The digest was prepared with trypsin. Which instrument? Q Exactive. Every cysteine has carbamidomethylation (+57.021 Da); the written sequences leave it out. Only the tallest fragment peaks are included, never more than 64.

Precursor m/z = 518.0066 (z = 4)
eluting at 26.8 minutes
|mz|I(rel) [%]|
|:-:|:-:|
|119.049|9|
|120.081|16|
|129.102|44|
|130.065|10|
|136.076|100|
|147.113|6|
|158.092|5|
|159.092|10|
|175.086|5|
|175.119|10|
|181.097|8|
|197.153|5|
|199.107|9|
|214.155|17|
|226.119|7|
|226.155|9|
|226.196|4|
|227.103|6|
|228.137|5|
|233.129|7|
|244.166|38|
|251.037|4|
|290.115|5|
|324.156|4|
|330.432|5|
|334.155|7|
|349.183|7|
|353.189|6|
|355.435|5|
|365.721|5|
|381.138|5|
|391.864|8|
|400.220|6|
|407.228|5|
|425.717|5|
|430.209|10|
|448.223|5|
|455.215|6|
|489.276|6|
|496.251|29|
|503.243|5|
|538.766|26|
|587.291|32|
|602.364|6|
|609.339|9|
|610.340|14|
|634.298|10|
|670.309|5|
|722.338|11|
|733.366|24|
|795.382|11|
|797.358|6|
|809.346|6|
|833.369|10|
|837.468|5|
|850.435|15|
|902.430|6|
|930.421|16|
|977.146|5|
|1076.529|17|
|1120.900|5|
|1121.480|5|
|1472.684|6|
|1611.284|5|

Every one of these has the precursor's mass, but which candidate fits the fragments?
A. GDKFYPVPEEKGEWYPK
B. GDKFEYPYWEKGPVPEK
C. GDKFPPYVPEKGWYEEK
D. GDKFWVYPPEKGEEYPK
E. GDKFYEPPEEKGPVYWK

D fits best. Match counts for b and y ions: 5 for A, 3 for B, 2 for C, 13 for D and 3 for E.

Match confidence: 0.99
Fragment assignments:
m/z 136.08: imm Y
m/z 129.10: y1-H2O
m/z 244.17: y2
m/z 587.29: y10++
m/z 538.77: y9++
m/z 733.37: b6
m/z 1076.53: y9
m/z 120.08: imm F
m/z 850.44: y7
m/z 722.34: y6
m/z 430.21: b4-H2O
m/z 634.30: b5
m/z 159.09: imm W
m/z 226.16: y2-H2O
m/z 199.11: PE-CO internal
m/z 391.86: y10+++
m/z 334.16: FW internal
m/z 147.11: y1
m/z 227.10: PE internal
m/z 407.23: y3
m/z 448.22: b4
m/z 425.72: y7++
m/z 324.16: y5-H2O++